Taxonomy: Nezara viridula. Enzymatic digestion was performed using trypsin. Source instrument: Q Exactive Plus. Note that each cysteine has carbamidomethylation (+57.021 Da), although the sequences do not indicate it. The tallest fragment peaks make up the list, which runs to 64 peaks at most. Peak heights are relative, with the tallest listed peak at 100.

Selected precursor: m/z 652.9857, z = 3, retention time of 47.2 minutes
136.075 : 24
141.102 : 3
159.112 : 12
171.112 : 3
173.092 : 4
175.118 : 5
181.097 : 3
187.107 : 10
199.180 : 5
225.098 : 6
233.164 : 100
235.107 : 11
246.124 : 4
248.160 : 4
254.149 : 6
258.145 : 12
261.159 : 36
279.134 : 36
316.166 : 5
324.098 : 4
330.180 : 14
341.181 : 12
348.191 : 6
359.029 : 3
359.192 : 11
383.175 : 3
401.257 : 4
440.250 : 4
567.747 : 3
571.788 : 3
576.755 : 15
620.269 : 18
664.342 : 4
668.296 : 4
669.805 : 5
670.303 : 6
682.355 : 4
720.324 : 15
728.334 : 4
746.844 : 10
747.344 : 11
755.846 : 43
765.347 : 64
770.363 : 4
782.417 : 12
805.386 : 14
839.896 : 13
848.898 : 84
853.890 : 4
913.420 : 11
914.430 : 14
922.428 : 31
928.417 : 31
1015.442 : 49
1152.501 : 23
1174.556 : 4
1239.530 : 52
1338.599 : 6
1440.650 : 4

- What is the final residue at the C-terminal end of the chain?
  R, arginine.

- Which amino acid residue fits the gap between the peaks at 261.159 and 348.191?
  The gap equals 87.032 and corresponds to serine (S), which has a residue mass of 87.032.

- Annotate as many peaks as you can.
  {"y1 +R": 175.118, "y4 +FCW": 668.296, "y5 +P": 765.347, "y5^2": 383.175, "y6 +Y": 928.417, "y7 +S": 1015.442, "y8 +H": 1152.501, "y8^2": 576.755, "y9 +S": 1239.530, "y9^2": 620.269, "y10 +V": 1338.599, "y10^2": 669.805, "y11^2 +T": 720.324, "y12^2 +A": 755.846, "y13^2 +V": 805.386, "y14^2 +S": 848.898, "y15^2 +F": 922.428, "b2 +IF": 261.159, "b3 +S": 348.191, "y8-18^2": 567.747, "y12-18^2": 746.844, "y14-18^2": 839.896, "y15-18^2": 913.420, "b3-18": 330.180, "a2": 233.164, "internal SV-28": 159.112, "internal VA": 171.112, "internal AT": 173.092, "internal SV": 187.107, "internal SH": 225.098, "internal FS": 235.107, "internal SVA": 258.145, "internal SVAT": 359.192, "immonium Y": 136.075, "y10^2 iso1": 670.303, "y12-18^2 iso1": 747.344}

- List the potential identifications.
  IFSVATVSHSYPFCWR
Est. probability: 99%

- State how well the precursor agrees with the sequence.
  The m/z should be 652.9857 in theory, so the error is 0.0 ppm.

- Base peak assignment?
  Ion: a2. m/z: 233.164. Corresponds to the first 2 residues (IF), charge 1+, minus CO.

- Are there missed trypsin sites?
  Missed sites: 0.